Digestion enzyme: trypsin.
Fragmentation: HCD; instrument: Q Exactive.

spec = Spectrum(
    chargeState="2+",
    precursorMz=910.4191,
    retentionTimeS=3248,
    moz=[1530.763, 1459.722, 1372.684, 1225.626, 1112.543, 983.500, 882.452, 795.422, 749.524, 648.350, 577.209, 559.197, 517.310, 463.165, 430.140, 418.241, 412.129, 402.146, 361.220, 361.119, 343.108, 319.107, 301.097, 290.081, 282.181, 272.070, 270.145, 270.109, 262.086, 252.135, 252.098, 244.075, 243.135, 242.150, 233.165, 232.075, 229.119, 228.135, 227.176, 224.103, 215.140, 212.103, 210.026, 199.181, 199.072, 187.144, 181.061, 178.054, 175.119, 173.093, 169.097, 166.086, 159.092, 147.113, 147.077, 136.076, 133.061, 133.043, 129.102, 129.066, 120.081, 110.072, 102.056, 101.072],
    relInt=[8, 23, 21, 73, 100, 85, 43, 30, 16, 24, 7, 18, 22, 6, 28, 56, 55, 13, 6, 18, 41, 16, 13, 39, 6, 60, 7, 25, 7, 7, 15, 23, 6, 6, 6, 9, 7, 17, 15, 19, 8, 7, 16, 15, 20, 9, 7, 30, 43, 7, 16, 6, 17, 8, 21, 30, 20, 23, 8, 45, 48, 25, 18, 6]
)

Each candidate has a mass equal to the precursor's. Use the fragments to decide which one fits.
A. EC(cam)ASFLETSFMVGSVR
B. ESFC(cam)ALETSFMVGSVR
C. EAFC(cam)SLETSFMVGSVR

Which one? A, EC(cam)ASFLETSFMVGSVR. A count of matched b and y ions gives 15 for A, 10 for B and 10 for C.

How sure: 99%
Peaks accounted for:
ion	m/z
y1+	175.119
y3+	361.220
y4+	418.241
y5+	517.310
y6+	648.350
y7+	795.422
y8+	882.452
y9+	983.500
y10+	1112.543
y11+	1225.626
y12+	1372.684
y13+	1459.722
y14+	1530.763
b2+	290.081
b3+	361.119
b2-H2O+	272.070
b3-H2O+	343.108
b4-H2O+	430.140
b5-H2O+	577.209
a1+	102.056
a2+	262.086
LE-CO internal	215.140
C(cam)A internal	232.075
LE internal	243.135
C(cam)AS-H2O internal	301.097
C(cam)AS internal	319.107
imm F	120.081
imm C(cam)	133.043